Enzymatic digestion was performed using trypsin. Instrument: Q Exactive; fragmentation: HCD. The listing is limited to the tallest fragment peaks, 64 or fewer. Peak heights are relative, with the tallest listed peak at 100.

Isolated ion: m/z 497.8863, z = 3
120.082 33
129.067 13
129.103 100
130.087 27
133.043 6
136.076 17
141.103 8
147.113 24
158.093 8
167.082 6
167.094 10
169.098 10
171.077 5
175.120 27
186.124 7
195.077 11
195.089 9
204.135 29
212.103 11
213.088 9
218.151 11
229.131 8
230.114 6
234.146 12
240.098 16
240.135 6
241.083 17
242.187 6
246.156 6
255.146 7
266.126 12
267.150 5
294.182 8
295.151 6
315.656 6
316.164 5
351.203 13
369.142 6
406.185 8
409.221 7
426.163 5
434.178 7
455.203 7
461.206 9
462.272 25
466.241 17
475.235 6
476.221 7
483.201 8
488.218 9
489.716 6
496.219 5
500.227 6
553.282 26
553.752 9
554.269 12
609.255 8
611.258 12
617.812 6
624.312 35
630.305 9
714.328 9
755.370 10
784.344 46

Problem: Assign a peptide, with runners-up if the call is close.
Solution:
1. QEQGAGHC[+57.0215]ASGYAR	99%

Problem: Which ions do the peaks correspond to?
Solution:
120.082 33 none
129.067 13 none
129.103 100 none
130.087 27 none
133.043 6 immonium C(cam)
136.076 17 immonium Y
141.103 8 none
147.113 24 none
158.093 8 y1-17
167.082 6 none
167.094 10 none
169.098 10 none
171.077 5 none
175.120 27 y1
186.124 7 none
195.077 11 none
195.089 9 none
204.135 29 none
212.103 11 none
213.088 9 none
218.151 11 none
229.131 8 y2-17
230.114 6 a2
234.146 12 none
240.098 16 b2-18
240.135 6 none
241.083 17 b2-17
242.187 6 none
246.156 6 y2
255.146 7 none
266.126 12 internal-AGH
267.150 5 none
294.182 8 none
295.151 6 none
315.656 6 none
316.164 5 none
351.203 13 none
369.142 6 b3-17
406.185 8 none
409.221 7 y3
426.163 5 b4-17
434.178 7 none
455.203 7 y13^3+
461.206 9 y8^2+
462.272 25 none
466.241 17 y4
475.235 6 none
476.221 7 none
483.201 8 none
488.218 9 none
489.716 6 y9^2+
496.219 5 b5-18
500.227 6 none
553.282 26 none
553.752 9 none
554.269 12 none
609.255 8 none
611.258 12 none
617.812 6 none
624.312 35 y6
630.305 9 none
714.328 9 none
755.370 10 none
784.344 46 y7